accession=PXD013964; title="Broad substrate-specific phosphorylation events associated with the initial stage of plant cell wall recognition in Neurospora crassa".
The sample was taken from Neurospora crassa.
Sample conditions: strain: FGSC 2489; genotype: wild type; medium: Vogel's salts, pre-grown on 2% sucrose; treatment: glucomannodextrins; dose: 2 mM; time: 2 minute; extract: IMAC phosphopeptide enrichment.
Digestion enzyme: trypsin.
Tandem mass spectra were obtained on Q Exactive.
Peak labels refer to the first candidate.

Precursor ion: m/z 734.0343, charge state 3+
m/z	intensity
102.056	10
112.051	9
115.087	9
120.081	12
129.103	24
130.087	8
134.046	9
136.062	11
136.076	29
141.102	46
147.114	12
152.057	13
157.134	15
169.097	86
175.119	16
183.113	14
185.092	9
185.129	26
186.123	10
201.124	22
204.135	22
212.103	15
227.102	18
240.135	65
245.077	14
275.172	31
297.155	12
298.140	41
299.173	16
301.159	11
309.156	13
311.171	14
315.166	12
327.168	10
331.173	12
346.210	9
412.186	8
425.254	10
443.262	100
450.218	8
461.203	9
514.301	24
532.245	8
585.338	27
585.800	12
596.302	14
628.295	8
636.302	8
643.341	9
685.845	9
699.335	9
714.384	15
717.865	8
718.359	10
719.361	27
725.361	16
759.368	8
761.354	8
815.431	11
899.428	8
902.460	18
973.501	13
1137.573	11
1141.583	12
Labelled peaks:
102.056: imm. E
129.103: y1-H2O
130.087: y1-NH3
136.076: imm. Y
147.114: y1
157.134: a2
185.129: b2
186.123: y2-H2O
204.135: y2
240.135: internal-AAP
275.172: y3
297.155: internal-PAAG
298.140: internal-PEA
299.173: b3
311.171: internal-AAPA
327.168: internal-SAAP
346.210: y4
412.186: internal-ANPE
443.262: y5
461.203: internal-PEAY
514.301: y6
532.245: internal-PEAYA
585.338: y7
596.302: b6
685.845: y16^2+
714.384: y8
759.368: b7
815.431: y9
899.428: b9-H2O
902.460: y10
973.501: y11
1141.583: y13
Possible peptides:
1) IANPEAYASAAPAASTEAAPAAGK (prob. 99%)
PTMs: none
Chemical formula: C95H150N26O34
Backbone bonds with an ion: 17 of 23
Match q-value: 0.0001
Neutral mass: 2199.081 Da
Residues whose order the peaks leave open: I1-A2, P4-A6, S9-A11, P12-A13